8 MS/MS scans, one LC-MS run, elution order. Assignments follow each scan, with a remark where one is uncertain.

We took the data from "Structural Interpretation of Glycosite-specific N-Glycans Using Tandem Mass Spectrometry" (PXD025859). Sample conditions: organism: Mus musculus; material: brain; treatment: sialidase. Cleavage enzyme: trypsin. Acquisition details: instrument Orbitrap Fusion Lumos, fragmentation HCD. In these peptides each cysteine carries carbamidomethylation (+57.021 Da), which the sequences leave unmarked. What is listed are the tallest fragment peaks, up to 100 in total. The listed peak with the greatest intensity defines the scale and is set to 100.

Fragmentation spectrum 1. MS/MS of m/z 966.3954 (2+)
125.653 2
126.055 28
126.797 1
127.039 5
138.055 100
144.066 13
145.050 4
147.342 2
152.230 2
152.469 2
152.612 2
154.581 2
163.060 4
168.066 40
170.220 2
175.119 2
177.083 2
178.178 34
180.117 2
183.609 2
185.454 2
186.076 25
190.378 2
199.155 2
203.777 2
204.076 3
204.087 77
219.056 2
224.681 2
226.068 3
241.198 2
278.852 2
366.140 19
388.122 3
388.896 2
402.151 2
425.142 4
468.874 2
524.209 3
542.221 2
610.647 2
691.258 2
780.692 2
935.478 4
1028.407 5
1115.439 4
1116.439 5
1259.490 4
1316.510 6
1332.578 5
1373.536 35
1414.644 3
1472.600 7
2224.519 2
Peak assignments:
ion	m/z
y1+	175.119
y11+	1028.407
y12+	1115.439
y14+	1259.490
y15+	1316.510
y16+	1373.536
y17+	1472.600
b7-NH3+	542.221
y12+ 13C	1116.439
Suggested sequence: GGGSSNVGGGSSGGSGSCSSSSR
Posterior probability: 0.90
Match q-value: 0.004
Protein's organism: Mus musculus

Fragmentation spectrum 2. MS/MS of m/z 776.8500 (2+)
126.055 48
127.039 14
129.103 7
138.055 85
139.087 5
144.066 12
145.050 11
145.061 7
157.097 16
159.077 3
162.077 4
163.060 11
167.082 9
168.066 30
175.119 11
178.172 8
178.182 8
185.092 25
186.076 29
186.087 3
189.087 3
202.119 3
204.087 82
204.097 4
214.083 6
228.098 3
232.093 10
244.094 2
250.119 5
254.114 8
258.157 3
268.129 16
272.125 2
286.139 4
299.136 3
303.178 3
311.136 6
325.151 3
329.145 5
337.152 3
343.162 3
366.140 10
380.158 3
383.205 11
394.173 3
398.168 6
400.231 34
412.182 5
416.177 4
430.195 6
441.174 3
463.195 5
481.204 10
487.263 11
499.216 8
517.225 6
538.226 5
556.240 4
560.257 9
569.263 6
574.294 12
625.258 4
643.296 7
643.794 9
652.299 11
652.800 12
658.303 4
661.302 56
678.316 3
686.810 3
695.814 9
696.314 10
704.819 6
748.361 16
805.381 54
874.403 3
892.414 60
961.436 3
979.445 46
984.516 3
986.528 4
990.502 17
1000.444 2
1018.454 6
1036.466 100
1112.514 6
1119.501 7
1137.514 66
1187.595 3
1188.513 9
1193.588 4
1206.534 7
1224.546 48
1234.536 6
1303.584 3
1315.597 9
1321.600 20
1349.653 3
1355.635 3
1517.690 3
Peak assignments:
ion	m/z
y1+	175.119
y3+	303.178
y4+	400.231
y5+	487.263
y6+	574.294
y8+	748.361
y9+	805.381
y10+	892.414
y11+	979.445
y12+	1036.466
y13+	1137.514
y13++	569.263
y14+	1224.546
y15+	1321.600
y15++	661.302
y16++	704.819
b2+	145.061
b3+	232.093
b4+	329.145
b5+	416.177
b6+	517.225
y4-NH3+	383.205
y10-H2O+	874.403
y11-H2O+	961.436
y12-H2O+	1018.454
y13-H2O+	1119.501
y13-H2O++	560.257
y14-H2O+	1206.534
y15-H2O+	1303.584
y15-H2O++	652.299
y16-H2O++	695.814
b3-H2O+	214.083
b4-H2O+	311.136
b5-H2O+	398.168
b6-H2O+	499.216
b7-H2O+	556.240
a3+	204.097
int(SP-CO)	157.097
int(TG)	159.077
int(SP-H2O)	167.082
int(SP)	185.092
int(ST)	189.087
int(SPS-H2O)	254.114
int(PST-H2O)	268.129
int(SPS)	272.125
int(PST)	286.139
int(PSTG)	343.162
int(PSTGS)	430.195
y15-H2O++ 13C	652.800
y16-H2O++ 13C	696.314
Suggested sequence: SGSPSTGSSGSSSSPGAR
Posterior probability: 0.99
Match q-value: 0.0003
Protein's organism: Mus musculus

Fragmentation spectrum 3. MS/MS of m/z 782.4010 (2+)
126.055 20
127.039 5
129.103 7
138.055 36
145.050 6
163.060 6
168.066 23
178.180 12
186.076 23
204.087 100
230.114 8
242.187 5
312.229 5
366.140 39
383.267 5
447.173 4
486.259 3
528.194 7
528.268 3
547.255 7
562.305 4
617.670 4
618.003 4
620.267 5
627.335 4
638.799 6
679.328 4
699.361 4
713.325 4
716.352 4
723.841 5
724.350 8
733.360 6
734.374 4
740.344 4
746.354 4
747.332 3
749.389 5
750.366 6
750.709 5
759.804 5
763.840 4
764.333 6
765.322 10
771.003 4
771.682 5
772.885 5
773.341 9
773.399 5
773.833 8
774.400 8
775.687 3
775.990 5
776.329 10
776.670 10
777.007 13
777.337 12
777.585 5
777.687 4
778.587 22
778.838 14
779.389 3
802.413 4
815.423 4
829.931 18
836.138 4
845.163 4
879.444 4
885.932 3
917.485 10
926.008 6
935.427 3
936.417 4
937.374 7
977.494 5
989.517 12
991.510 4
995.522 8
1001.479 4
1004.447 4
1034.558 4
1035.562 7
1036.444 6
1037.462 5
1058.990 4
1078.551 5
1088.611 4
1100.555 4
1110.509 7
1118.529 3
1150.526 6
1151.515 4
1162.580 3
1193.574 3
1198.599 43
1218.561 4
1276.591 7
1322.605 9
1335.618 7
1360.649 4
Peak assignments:
ion	m/z
y7+	749.389
y9+	977.494
y10+	1078.551
y11+	1193.574
y12+	1322.605
b2+	242.187
b4+	486.259
b6+	716.352
b7+	815.423
b9+	1001.479
b10+	1100.555
prec-H2O++	773.399
Suggested sequence: LKEDTQ(+0.98)VADVTTSR
Posterior probability: 0.70

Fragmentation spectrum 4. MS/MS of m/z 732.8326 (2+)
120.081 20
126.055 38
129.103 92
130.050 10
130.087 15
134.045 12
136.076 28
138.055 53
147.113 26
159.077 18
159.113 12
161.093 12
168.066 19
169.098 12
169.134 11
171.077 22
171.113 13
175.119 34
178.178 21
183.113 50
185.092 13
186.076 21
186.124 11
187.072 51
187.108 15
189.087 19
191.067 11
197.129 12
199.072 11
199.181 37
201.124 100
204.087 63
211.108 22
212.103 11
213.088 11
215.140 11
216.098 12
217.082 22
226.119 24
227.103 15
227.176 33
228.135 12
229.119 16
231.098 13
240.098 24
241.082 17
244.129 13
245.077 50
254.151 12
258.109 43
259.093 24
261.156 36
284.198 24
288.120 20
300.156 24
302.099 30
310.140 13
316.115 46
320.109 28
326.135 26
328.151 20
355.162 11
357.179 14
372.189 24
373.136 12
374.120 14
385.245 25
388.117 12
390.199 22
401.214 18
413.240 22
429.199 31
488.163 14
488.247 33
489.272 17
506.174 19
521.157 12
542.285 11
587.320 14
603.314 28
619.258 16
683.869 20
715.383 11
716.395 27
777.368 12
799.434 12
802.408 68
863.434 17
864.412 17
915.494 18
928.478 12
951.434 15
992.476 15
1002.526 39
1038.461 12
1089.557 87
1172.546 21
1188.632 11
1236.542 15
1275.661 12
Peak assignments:
ion	m/z
y1+	147.113
y2+	261.156
y3+	390.199
y4+	489.272
y5+	603.314
y6+	716.395
y7+	863.434
y8+	992.476
y10+	1236.542
b2+	229.119
y1-H2O+	129.103
y1-NH3+	130.087
y2-NH3+	244.129
y3-H2O+	372.189
y7-CH4SO+	799.434
y8-CH4SO+	928.478
y10-CH4SO+	1172.546
b2-H2O+	211.108
b3-H2O+	326.135
a2+	201.124
Suggested sequence: EVDEQ(+0.98)M(+15.99)LNVQ(+0.98)NK
Posterior probability: 0.98
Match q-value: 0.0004

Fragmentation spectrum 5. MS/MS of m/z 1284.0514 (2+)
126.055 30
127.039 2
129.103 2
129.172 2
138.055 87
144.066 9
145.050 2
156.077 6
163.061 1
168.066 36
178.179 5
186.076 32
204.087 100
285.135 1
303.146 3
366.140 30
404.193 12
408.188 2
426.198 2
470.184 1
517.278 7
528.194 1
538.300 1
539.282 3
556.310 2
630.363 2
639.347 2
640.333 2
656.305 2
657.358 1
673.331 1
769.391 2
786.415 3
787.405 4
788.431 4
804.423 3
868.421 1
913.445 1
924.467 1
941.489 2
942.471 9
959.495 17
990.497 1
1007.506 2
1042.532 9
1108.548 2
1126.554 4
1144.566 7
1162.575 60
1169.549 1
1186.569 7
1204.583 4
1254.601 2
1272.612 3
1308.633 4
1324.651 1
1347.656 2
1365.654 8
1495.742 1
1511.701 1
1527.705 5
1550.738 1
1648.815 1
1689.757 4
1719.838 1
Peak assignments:
ion	m/z
b4+	470.184
Suggested sequence: SNMHFTSSSTGGLSSSQ(+0.98)SSYSPSSR
Posterior probability: 0.30
Other possibilities: SNMHFTSSSTGGLSSSQSSYSPSSR as its M+1 isotope (prob. 0.15)
Deamidation and a 13C precursor both add about 1 Da.

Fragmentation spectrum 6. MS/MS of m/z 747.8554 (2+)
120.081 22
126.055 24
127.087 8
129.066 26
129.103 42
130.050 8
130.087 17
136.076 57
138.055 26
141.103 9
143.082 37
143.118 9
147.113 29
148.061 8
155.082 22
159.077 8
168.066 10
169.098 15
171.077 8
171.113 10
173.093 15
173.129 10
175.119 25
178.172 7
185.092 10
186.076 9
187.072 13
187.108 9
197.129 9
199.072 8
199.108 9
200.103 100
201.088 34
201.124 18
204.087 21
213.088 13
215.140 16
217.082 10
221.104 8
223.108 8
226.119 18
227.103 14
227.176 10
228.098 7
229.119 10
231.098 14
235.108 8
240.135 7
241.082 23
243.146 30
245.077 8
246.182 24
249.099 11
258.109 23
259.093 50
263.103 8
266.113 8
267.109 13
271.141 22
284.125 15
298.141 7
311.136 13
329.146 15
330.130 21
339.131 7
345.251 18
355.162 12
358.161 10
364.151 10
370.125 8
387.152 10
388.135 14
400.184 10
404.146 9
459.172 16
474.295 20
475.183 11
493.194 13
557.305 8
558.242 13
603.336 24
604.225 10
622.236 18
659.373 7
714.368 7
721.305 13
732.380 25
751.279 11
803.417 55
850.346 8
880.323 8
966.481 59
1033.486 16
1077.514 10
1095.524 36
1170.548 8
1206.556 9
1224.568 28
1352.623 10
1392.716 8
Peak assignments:
ion	m/z
y1+	147.113
y2+	246.182
y3+	345.251
y4+	474.295
y5+	603.336
y6+	732.380
y7+	803.417
y8+	966.481
y9+	1095.524
y10+	1224.568
y12+	1352.623
b2+	143.082
b3+	200.103
b4+	271.141
b5+	400.184
y1-H2O+	129.103
y1-NH3+	130.087
y6-H2O+	714.368
y9-H2O+	1077.514
y10-H2O+	1206.556
a4+	243.146
int(GAE)	258.109
int(AGAE)	329.146
int(AEE)	330.130
int(Q(+0.98)EV)	358.161
int(EYA)	364.151
int(Q(+0.98)Q(+0.98)E-H2O)	370.125
int(GAEE)	387.152
int(Q(+0.98)Q(+0.98)E)	388.135
int(AQ(+0.98)Q(+0.98)E)	459.172
int(AEEY)	493.194
immonium Y	136.076
Suggested sequence: AAGAEEYAQ(+0.98)Q(+0.98)EVVK
Posterior probability: 0.99
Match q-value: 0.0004
Protein's organism: Mus musculus

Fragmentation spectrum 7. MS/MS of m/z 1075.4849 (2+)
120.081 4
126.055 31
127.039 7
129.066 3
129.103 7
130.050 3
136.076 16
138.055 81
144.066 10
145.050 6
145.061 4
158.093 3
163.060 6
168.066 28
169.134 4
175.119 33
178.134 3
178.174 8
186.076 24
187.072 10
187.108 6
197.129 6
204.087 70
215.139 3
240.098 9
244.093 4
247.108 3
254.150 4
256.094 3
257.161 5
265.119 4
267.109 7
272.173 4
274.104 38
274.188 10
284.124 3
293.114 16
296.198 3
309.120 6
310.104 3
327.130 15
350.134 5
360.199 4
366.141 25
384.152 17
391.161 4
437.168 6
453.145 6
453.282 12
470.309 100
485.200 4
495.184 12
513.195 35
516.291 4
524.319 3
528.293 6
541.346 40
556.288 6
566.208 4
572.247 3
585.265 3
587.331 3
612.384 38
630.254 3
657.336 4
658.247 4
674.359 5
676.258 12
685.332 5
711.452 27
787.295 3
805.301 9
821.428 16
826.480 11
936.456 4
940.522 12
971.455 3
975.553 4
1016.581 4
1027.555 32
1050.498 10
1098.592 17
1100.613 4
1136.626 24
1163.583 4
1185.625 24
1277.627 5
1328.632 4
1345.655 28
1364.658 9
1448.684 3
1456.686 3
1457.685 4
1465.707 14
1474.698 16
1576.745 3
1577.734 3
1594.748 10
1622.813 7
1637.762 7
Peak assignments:
ion	m/z
y1+	175.119
y2+	274.188
y4+	470.309
y5+	541.346
y6+	612.384
y7+	711.452
y8+	826.480
y9+	940.522
y10+	1027.555
y11+	1098.592
y12+	1185.625
y13+	1345.655
y14+	1474.698
y15+	1637.762
b3+	327.130
b4+	384.152
b5+	513.195
b6+	676.258
b7+	805.301
y1-NH3+	158.093
y2-NH3+	257.161
y4-NH3+	453.282
y5-NH3+	524.319
y13-NH3+	1328.632
y14-H2O+	1456.686
b2-H2O+	240.098
b3-H2O+	309.120
b3-NH3+	310.104
b4-H2O+	366.141
b5-H2O+	495.184
b6-H2O+	658.247
b7-H2O+	787.295
a5+	485.200
int(PV-CO)	169.134
int(GE)	187.072
int(PV)	197.129
int(S(-18.01)GE)	256.094
int(EY-CO)	265.119
int(EY)	293.114
int(PVV)	296.198
int(GEY)	350.134
int(YEC)	453.145
immonium Y	136.076
y14-H2O+ 13C	1457.685
Suggested sequence: EQS(-18.01)GEYECSASNDVAAPVVR
Posterior probability: 0.60
Other possibilities: E(-18.01)QSGEYECSASNDVAAPVVR (prob. 0.25)
Positional isomers that this scan does not fully resolve.
Protein's organism: Mus musculus

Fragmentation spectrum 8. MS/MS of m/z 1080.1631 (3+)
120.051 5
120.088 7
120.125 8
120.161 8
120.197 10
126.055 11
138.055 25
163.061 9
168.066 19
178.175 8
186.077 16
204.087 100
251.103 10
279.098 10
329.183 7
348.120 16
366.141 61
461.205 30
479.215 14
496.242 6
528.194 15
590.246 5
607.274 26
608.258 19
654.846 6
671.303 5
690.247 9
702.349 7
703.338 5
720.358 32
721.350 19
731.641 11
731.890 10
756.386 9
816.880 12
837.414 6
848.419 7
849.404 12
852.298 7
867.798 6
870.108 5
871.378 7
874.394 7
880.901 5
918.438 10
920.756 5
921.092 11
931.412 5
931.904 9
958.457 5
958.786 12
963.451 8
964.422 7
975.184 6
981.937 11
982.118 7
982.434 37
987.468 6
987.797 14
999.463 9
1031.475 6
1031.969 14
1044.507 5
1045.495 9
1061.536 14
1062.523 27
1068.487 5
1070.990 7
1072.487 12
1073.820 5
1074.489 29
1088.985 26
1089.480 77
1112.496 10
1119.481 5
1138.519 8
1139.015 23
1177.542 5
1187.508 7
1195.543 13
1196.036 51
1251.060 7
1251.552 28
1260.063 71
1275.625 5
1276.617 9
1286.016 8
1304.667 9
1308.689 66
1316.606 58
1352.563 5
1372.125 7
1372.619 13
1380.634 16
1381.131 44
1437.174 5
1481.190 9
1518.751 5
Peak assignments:
ion	m/z
y14++	816.880
y15++	874.394
y16++	931.904
y17++	982.434
y18++	1031.969
y19++	1089.480
y20++	1139.015
y21++	1196.036
y22++	1260.063
y23++	1316.606
y24++	1380.634
y25++	1437.174
y25+++	958.457
y26+++	987.468
b2+	279.098
b4+	479.215
b5+	607.274
b6+	720.358
b7+	848.419
b9+	1061.536
b11+	1275.625
y21-NH3++	1187.508
y22-H2O++	1251.060
y22-NH3++	1251.552
y24-NH3++	1372.125
b3-H2O+	348.120
b4-H2O+	461.205
b5-NH3+	590.246
b6-H2O+	702.349
b6-NH3+	703.338
b9-NH3+	1044.507
a2+	251.103
prec-NH3+++	1074.489
int(SLQ)	329.183
y25+++ 13C	958.786
y26+++ 13C	987.797
y24-NH3++ 13C	1372.619
y24++ 13C	1381.131
Suggested sequence: DYSLQIQNVDVTDDGPYTCSVQ(+0.98)TQHTPR
Posterior probability: 0.45
Other possibilities: DYSLQIQNVDVTDDGPYTCSVQTQ(+0.98)HTPR (prob. 0.35)
Positional isomers that this scan does not fully resolve.